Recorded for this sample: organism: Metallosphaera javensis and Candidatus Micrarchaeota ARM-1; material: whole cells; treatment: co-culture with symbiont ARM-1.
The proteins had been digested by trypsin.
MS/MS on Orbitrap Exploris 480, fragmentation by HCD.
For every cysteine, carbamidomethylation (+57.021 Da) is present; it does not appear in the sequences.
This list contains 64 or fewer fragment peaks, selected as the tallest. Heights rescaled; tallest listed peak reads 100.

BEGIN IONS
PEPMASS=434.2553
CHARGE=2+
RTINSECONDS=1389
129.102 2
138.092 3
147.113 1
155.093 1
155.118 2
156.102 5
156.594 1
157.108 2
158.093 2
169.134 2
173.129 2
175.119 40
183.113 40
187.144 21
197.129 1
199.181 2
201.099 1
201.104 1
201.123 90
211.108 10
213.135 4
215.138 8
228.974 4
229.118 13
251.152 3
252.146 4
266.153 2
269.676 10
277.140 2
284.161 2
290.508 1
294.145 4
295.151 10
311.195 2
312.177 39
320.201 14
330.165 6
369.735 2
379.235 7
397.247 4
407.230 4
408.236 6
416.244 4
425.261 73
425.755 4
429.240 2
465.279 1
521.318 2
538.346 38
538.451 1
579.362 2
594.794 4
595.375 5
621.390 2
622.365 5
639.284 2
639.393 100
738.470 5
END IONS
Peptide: EVTLIHR
Chance of being right: 0.99
Modified residues: none; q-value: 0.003
Peak annotations:
175.119: y1
312.177: y2
425.261: y3
538.346: y4
269.676: y4^2+
639.393: y5
320.201: y5^2+
369.735: y6^2+
229.118: b2
330.165: b3
157.108: y1-18
158.093: y1-17
295.151: y2-17
408.236: y3-17
521.318: y4-17
622.365: y5-17
311.195: y5-18^2+
211.108: b2-18
201.123: a2
187.144: int(TL-28)
197.129: int(TL-18)
215.138: int(TL)
251.152: int(IH)
465.279: int(TLIH)